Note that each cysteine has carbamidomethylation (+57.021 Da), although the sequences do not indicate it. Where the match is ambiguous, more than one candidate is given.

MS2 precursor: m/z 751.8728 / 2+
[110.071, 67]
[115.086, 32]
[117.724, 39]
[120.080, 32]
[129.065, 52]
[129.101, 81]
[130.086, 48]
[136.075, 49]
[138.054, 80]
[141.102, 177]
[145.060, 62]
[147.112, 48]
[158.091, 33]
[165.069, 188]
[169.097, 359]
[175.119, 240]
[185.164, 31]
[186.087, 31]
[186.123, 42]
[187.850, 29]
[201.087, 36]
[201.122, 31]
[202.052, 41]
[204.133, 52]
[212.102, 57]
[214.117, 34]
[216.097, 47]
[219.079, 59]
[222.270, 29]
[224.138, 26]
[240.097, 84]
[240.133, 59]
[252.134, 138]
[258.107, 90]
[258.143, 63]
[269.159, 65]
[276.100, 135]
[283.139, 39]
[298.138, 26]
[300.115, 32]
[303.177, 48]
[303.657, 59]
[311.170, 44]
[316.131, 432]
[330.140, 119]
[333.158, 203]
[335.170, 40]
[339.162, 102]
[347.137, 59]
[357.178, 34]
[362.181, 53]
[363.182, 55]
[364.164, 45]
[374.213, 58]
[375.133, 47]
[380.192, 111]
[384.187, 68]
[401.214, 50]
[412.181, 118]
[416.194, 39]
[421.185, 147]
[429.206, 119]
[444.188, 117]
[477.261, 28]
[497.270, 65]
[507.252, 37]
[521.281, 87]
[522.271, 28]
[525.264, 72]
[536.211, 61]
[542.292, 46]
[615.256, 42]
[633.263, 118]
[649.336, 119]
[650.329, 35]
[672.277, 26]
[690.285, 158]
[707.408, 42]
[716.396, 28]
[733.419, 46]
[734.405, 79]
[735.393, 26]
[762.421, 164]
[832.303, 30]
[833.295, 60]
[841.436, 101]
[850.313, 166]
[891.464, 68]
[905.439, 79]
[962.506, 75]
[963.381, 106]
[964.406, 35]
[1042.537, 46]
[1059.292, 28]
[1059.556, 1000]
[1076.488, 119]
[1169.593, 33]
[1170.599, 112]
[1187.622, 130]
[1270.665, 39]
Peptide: PAM[+15.9949]QPAEIQFAQR
Est. probability: 99%
Formula: C65H103N19O20S | Calculated monoisotopic mass: 1501.7347 Da | Precursor mass error: -2.5 ppm | Explained intensity: 42% | Bond coverage: 11 of 12 | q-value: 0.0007 | Taxon: Homo sapiens | Peptide ends: one end was not made by the enzyme | Order not fixed by the main ion series: P1-A2
Assignments: {"imm(F)": 120.080, "a2": 141.102, "y1-NH3": 158.091, "b2": 169.097, "y1": 175.119, "b3-CH4SO": 252.134, "int. PAE": 298.138, "y2": 303.177, "b3": 316.131, "int. AM[+15.9949]Q": 347.137, "y3": 374.213, "b4-CH4SO": 380.192, "a4": 416.194, "b4": 444.188, "y4": 521.281, "y5": 649.336, "y6": 762.421, "y7": 891.464, "y8": 962.506, "y9-NH3": 1042.537, "y9": 1059.556, "y10-H2O": 1169.593, "y10": 1187.622}

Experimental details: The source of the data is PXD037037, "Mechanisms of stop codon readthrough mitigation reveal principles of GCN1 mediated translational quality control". Organisms in this study: Caenorhabditis elegans and Homo sapiens. Protein digestion was performed with trypsin. Instrument: Q Exactive HF; fragmentation: HCD.